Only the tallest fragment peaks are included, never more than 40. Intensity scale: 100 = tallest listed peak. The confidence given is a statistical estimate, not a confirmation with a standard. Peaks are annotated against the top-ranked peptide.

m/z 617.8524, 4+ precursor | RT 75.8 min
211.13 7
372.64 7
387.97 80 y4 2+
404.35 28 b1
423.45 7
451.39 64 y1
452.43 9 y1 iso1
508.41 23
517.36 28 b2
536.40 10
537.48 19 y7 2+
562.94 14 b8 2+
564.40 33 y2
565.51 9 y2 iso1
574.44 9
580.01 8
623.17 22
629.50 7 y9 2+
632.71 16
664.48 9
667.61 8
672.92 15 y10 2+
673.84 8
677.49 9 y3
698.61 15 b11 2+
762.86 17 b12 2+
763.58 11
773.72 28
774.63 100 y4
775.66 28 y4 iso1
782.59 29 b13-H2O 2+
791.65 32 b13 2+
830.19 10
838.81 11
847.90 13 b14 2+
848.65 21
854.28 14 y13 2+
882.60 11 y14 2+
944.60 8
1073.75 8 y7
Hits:
  (itraq8)-VLTSGC(cam)DSSALEGLPLIK(itraq8) 99%
PTMs: an iTRAQ 8-plex tag on the N-terminus, carbamidomethylation on C6 and an iTRAQ 8-plex tag on K18
Calculated monoisotopic mass: 2467.3817 Da
Explained intensity: 72%
Bonds covered: 13 of 17
From protein: Copper homeostasis protein cutC homolog (Cutc, A6JHD8)
Residues: 162-179
Neutral mass: 2467.380 Da
Order taken from the database: T3-S4, C6-S8, A10-L11

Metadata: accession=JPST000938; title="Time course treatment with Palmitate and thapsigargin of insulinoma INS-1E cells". Organism: Rattus rattus. Recorded for this sample: material: INS-1E insulinoma cells; strain: INS-1E. Proteolytic enzyme: trypsin. Instrument used: LTQ Orbitrap Velos. Fragmentation used: CID. The fragment scans are low resolution (about ±0.5 m/z).